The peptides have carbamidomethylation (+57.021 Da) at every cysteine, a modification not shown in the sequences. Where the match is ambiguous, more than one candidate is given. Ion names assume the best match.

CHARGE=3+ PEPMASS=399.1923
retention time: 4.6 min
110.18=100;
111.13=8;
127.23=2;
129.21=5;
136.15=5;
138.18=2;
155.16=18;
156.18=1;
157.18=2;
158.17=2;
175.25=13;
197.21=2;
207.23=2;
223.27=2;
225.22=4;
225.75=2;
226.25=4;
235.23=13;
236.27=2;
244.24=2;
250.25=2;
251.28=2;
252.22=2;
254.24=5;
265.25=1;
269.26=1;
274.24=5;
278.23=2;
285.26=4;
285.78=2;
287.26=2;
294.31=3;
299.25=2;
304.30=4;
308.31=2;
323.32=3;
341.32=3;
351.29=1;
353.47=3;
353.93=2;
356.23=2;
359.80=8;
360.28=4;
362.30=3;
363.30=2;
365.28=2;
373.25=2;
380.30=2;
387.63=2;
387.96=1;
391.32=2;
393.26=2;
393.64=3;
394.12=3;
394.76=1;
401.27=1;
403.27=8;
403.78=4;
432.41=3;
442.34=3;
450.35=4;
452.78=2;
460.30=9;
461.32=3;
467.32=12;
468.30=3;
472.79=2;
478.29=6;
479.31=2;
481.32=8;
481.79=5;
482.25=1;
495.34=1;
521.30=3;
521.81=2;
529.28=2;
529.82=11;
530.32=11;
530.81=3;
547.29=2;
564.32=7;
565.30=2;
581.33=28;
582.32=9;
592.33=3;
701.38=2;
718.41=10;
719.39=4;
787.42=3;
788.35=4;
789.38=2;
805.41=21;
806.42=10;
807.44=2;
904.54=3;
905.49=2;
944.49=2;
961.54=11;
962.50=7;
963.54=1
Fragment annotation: 175.25 -> y1; 304.30 -> y2; 467.32 -> y3; 581.33 -> y4; 718.41 -> y5; 359.80 -> y5(2+); 805.41 -> y6; 403.27 -> y6(2+); 904.54 -> y7; 961.54 -> y8; 481.32 -> y8(2+); 529.82 -> y9(2+); 235.23 -> b2; 478.29 -> b5; 308.31 -> b6(2+); 564.32 -> y4-NH3; 787.42 -> y6-H2O; 274.24 -> b3-H2O; 460.30 -> b5-H2O; 110.18 -> immonium H; 136.15 -> immonium Y; 461.32 -> b5-H2O isotope; 468.30 -> y3 isotope; 479.31 -> b5 isotope; 565.30 -> y4-NH3 isotope; 582.32 -> y4 isotope; 719.39 -> y5 isotope; 806.42 -> y6 isotope; 905.49 -> y7 isotope; 962.50 -> y8 isotope
Peptide matches:
1. HPGVSHNYER, probability 0.99
Modified residues: none
Molecular formula: C51H74N18O16
Mass error: +1.7 ppm
Intensity explained: 63%
Bonds covered: 9 of 9
Source protein: siroheme decarboxylase (Nmar_0512, A9A1Z5)
Position in protein: 91-100
Protein's organism: Nitrosopumilus maritimus
Stretches of unproven order: none

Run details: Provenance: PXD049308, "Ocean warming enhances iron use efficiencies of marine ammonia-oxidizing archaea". Origin (species): Nitrosopumilus maritimus SCM1. Conditions of this sample: strain: SCM1; material: whole cells; medium: trace metal clean medium with 1 mM ammonia. Proteins were subjected to digestion with trypsin. The instrument in this experiment was Orbitrap Fusion. Fragment masses are of low resolution, good to about 0.5 m/z.